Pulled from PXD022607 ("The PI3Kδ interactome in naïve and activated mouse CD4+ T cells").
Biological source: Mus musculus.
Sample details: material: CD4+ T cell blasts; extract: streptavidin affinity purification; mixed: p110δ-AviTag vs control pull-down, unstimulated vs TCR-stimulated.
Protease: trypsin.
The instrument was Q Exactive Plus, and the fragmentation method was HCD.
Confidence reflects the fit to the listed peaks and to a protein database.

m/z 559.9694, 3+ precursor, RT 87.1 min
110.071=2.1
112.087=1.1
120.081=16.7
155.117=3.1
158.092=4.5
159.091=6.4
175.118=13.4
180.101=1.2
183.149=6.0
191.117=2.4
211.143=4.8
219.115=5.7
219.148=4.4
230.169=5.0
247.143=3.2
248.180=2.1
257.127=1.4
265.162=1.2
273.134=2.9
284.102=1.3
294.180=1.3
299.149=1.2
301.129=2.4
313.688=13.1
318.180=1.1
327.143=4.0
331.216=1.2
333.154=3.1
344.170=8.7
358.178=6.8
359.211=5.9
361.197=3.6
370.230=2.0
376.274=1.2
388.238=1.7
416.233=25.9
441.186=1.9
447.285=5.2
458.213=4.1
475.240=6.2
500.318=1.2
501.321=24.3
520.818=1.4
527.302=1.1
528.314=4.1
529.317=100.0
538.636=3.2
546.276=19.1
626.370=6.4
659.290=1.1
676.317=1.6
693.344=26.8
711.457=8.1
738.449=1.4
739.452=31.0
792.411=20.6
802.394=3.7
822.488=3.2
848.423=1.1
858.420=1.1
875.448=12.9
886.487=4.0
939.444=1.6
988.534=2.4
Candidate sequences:
- (+229.16)-EGLPLM(+15.99)VFANWR (prob. 99%)
Monoisotopic mass: 1676.8911 Da; Precursor mass error: -2.8 ppm; Share of listed intensity explained: 86%; Backbone bonds with an ion: 11 of 11; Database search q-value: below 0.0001; Organism: Mus musculus; Order not shown by the fragments: none
Peak assignments: immonium R-NH3 at 112.09; immonium F at 120.08; y1-NH3 at 158.09; immonium W at 159.09; y1 at 175.12; internal LP-CO at 183.15; internal LP at 211.14; internal VF-CO at 219.15; tag ion at 230.17; internal VF at 247.14; internal NW-CO at 273.13; internal NW at 301.13; internal VFA at 318.18; a1 at 331.22; internal FAN at 333.15; y2-NH3 at 344.17; internal PLM(+15.99) at 358.18; b1 at 359.21; y2 at 361.20; a2 at 388.24; b2 at 416.23; y3-NH3 at 458.21; y3 at 475.24; a3 at 501.32; b3 at 529.32; precursor-CH4SO+++ at 538.64; y4 at 546.28; b4 at 626.37; y5-NH3 at 676.32; y5 at 693.34; a5 at 711.46; b5 at 739.45; y6 at 792.41; b6-CH4SO at 822.49; y7-CH4SO at 875.45; b6 at 886.49; y7 at 939.44; y8-CH4SO at 988.53